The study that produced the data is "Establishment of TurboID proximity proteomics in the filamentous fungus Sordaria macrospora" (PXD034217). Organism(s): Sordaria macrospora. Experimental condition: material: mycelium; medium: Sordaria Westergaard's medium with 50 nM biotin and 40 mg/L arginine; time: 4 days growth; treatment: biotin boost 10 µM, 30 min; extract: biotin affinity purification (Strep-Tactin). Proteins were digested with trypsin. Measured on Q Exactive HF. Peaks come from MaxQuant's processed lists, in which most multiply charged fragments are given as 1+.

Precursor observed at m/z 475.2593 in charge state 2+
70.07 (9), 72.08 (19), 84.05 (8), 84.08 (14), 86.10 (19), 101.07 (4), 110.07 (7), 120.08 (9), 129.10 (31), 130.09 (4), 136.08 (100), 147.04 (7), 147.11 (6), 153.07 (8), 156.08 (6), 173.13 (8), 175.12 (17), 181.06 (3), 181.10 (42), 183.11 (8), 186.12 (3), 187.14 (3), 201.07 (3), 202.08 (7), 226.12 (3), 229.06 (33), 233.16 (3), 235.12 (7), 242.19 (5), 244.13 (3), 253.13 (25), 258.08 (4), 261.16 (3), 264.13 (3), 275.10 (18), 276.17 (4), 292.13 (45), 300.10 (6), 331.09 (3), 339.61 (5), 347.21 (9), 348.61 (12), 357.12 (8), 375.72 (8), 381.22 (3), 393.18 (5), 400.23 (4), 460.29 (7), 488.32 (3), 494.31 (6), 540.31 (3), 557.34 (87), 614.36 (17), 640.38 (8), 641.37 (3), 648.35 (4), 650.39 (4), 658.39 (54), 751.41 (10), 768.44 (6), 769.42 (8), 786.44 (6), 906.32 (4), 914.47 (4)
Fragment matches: [(175.12, "y1 +R"), (276.17, "y2 +T"), (347.21, "y3 +A"), (460.29, "y4 +L"), (557.34, "y5 +P"), (658.39, "y6 +T"), (292.13, "b2 +YQ"), (393.18, "b3 +T"), (540.31, "y5-NH3"), (640.38, "y6-H2O"), (641.37, "y6-NH3"), (768.44, "y7-H2O"), (769.42, "y7-NH3"), (275.10, "b2-NH3"), (264.13, "a2"), (70.07, "immonium P"), (84.05, "immonium Q-NH3"), (86.10, "immonium L/I"), (101.07, "immonium Q"), (136.08, "immonium Y")]
Top hit: YQTPLATR (confident, 99%)
Elemental formula: C42H68N12O13 | Monoisotopic mass: 948.5029 Da | Precursor mass error: +1.2 ppm | Share of listed intensity explained: 52% | Bond coverage: 6 of 7 | Source protein: Adenylosuccinate lyase (SMACR_05360, A0A8S8ZNG2) | Protein's organism: Sordaria macrospora